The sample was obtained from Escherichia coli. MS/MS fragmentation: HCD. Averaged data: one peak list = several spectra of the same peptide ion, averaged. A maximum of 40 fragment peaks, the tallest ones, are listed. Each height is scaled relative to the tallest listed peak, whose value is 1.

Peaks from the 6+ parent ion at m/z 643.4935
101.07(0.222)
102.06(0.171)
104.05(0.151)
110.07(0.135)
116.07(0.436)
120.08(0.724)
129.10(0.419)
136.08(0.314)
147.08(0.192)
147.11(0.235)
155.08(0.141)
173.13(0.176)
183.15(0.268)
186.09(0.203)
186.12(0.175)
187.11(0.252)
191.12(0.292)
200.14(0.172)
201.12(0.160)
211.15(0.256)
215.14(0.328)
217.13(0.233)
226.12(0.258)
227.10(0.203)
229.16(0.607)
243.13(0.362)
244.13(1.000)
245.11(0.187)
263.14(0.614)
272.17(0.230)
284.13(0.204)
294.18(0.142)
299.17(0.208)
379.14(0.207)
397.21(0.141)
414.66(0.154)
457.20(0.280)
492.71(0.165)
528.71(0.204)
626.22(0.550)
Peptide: NALATIAQAQEESLGDN(deam)KPADDLLNLEGVDRDLAFK
ID confidence: 35%
Next best: NALATIAQAQEESLGDNKPADDLLN(deam)LEGVDRDLAFK (prob. 25%)
Interpreted peaks for the first candidate:
- y1, 147.11
- y2, 294.18
- b2, 186.09
- b3, 299.17
- y1-H2O, 129.10
- Q immonium, 101.07
- E immonium, 102.06
- F immonium, 120.08